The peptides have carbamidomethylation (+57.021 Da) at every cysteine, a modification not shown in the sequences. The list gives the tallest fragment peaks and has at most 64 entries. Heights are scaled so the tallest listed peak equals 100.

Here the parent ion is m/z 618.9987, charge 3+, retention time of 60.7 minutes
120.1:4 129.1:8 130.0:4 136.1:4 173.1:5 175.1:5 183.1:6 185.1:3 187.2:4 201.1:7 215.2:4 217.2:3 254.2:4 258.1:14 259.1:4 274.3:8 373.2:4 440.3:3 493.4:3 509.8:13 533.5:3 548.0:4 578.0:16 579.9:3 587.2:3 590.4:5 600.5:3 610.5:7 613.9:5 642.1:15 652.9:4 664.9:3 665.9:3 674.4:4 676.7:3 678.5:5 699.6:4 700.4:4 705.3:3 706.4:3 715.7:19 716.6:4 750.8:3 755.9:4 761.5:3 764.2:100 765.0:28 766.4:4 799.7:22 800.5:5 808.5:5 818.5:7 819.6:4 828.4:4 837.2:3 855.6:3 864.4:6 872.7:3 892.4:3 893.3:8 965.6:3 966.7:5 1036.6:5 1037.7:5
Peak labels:
  175.1 y1
  274.3 y2
  674.4 y6
  828.4 y8
  578.0 y11++
  642.1 y12++
  715.7 y13++
  764.2 y14++
  509.8 y14+++
  799.7 y15++
  129.1 b2
  258.1 b3
  120.1 F immonium
Top candidate: AGEAPFQGLRPGSIAEVR (confident)
Modifications: none | Precursor error: -0.3 ppm | Cleavages seen: 10 of 17 | From protein: Pre-rRNA processing protein (TGME49_225125, S8GF05) | Precursor neutral mass: 1853.974 Da | Order not fixed by the main ion series: A1-G2, G8-R10, P11-G12, S13-E16

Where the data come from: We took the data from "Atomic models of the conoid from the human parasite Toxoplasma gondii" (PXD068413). Source organism: Toxoplasma gondii. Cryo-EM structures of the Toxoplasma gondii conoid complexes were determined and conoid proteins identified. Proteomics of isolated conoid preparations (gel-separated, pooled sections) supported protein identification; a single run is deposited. Proteins were digested with trypsin. The peptides were measured on Orbitrap Eclipse. Fragment m/z values are accurate only to about 0.5.